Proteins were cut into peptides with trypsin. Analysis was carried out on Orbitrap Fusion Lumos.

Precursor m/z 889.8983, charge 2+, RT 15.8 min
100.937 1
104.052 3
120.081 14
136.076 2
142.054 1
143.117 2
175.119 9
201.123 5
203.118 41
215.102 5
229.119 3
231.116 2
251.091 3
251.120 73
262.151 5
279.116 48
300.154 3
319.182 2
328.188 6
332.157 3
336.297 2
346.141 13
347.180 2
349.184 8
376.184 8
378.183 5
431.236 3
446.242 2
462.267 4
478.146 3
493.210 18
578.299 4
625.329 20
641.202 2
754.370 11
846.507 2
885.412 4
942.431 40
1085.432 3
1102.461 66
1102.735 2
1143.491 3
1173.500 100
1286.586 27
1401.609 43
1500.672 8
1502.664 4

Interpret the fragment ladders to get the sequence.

The precursor m/z of 889.8983 at charge 2+ translates to a neutral mass of 1777.782 Da.

y ladder, read from the C-terminal end, beginning with water plus a proton (19.018):
y1 175.119: +156.101 = R
y2 262.151: +87.032 = S
y3 349.184: +87.033 = S
y4 462.267: +113.083 = L/I
y5 625.329: +163.062 = Y
y6 754.370: +129.041 = E
y7 885.412: +131.042 = M
y8 942.431: +57.019 = G
y9 1102.461: +160.030 = C(+57.02)
y10 1173.500: +71.039 = A
y11 1286.586: +113.086 = L/I
y12 1401.609: +115.023 = D
y13 1500.672: +99.063 = V
From the final y ion to the full peptide (MH+): 278.12 = tentatively F + M, order unknown

b ions in order from the N-terminus, measured from a proton (1.007):
b2 279.116: +278.109 = tentatively D + Y, or F + M, order unknown
b3 378.183: +99.067 = V
b4 493.210: +115.027 = D

Combined: <gap 278.109>VDLAC(cam)GMEYLSSR. These steps give only the mass of each gap. Any L could be I.

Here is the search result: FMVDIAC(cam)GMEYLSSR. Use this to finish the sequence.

Gap 278.109 -> FM (278.109)
The peptide's calculated mass is 1777.784 Da.

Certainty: 99%
Peak labels: 104.052 -> immonium M; 120.081 -> immonium F; 136.076 -> immonium Y; 175.119 -> y1; 201.123 -> internal-LS; 215.102 -> internal-VD; 229.119 -> internal-DI; 231.116 -> internal-MV; 251.120 -> a2; 262.151 -> y2; 279.116 -> b2; 300.154 -> internal-DIA; 328.188 -> internal-VDI; 332.157 -> y3-NH3; 346.141 -> internal-MVD; 349.184 -> y3; 378.183 -> b3; 462.267 -> y4; 493.210 -> b4; 625.329 -> y5; 754.370 -> y6; 885.412 -> y7; 942.431 -> y8; 1085.432 -> y9-NH3; 1102.461 -> y9; 1173.500 -> y10; 1286.586 -> y11; 1401.609 -> y12; 1500.672 -> y13